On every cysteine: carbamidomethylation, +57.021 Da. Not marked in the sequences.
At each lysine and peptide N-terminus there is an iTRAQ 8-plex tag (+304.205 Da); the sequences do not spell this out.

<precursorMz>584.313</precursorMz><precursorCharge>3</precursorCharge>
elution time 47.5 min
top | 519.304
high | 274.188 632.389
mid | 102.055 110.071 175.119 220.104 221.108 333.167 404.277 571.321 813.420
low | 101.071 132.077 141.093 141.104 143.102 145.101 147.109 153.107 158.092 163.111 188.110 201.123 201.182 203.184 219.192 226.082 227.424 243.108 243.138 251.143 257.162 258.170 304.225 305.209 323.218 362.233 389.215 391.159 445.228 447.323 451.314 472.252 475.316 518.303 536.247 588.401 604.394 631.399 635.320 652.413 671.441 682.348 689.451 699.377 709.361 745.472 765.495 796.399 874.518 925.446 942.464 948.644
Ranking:
- VDILENQVM(ox)DVR: 0.65
- VDLLENQVM(ox)DVR: 0.35
Annotated peaks for the leading candidate:
| m/z | ion |
|---|---|
| 101.071 | immonium Q |
| 102.055 | immonium E |
| 158.092 | y1-NH3 |
| 175.119 | y1 |
| 243.108 | internal NQ |
| 257.162 | y2-NH3 |
| 274.188 | y2 |
| 305.209 | cleaved tag |
| 389.215 | y3 |
| 404.277 | b1 |
| 472.252 | y4-CH4SO |
| 519.304 | b2 |
| 536.247 | y4 |
| 571.321 | y5-CH4SO |
| 604.394 | a3 |
| 632.389 | b3 |
| 635.320 | y5 |
| 699.377 | y6-CH4SO |
| 745.472 | b4 |
| 813.420 | y7-CH4SO |
| 874.518 | b5 |
| 942.464 | y8-CH4SO |

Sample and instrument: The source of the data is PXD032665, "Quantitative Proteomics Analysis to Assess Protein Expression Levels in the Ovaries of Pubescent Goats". The sample analysed here came from Capra hircus. Conditions of this sample: strain: Anhui white goat; material: ovary; itraq mix: prepubertal and pubertal ovaries. The protein sample was treated with trypsin for digestion. The peptides were measured on Q Exactive HF.